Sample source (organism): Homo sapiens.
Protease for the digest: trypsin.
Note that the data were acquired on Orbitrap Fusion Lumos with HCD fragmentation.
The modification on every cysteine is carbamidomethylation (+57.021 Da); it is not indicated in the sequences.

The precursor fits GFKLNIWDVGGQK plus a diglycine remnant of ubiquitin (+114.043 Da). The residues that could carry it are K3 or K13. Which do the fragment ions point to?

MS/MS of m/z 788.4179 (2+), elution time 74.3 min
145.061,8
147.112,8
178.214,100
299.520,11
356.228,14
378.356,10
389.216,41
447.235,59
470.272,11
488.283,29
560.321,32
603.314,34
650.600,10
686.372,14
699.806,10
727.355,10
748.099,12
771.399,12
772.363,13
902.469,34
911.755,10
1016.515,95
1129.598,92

Take b3 at 447.235, y8 at 902.469 and y10 at 1129.598: this evidence fits K3 and not K13. The position is K3, as in GFK(gg)LNIWDVGGQK.

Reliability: 99%
What each peak is:
| m/z | ion |
|---|---|
| 147.112 | y1 |
| 356.228 | K(gg)L internal |
| 389.216 | y4 |
| 447.235 | b3 |
| 470.272 | K(gg)LN internal |
| 488.283 | y5 |
| 560.321 | b4 |
| 603.314 | y6 |
| 686.372 | y11 2+ |
| 772.363 | y7-NH3 |
| 902.469 | y8 |
| 1016.515 | y9 |
| 1129.598 | y10 |